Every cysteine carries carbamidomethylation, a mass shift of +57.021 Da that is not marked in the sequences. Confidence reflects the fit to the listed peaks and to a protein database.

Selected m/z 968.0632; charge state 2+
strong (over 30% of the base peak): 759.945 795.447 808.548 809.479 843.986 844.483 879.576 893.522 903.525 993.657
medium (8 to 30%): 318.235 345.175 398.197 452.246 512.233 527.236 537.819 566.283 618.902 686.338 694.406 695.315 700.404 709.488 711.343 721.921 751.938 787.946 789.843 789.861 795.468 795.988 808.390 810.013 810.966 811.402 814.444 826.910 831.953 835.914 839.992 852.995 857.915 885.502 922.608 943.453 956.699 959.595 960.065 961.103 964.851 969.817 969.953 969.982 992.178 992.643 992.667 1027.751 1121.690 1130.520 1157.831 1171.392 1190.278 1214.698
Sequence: LLAARAIVAIENPADVSVI 0.99
Mods: none; Formula: C87H151N23O26; Monoisotopic mass: 1934.1201 Da; Share of listed intensity explained: 45%; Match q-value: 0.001; Measured neutral mass: 1934.112 Da; Specificity: one end was not made by the enzyme; Residues whose order the peaks leave open: L1-I7, P13-D15, V18-I19
Peak labels: y7 700.404, y8 814.444, y9 943.453, b7 709.488, b8 808.548, b9 879.576, b10 992.667, b11 1121.690, b15²⁺ 759.945, b16²⁺ 809.479, b17²⁺ 852.995, y16-NH3²⁺ 810.966, b17-H2O²⁺ 843.986, b17-NH3²⁺ 844.483, b18-H2O²⁺ 893.522, parent-NH3²⁺ 959.595

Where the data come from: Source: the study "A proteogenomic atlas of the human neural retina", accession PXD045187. Biological source: Homo sapiens. The sample: material: neural retina; clinical group: healthy (no visual impairment). The sample was digested using chymotrypsin. The instrument used was timsTOF Pro 2.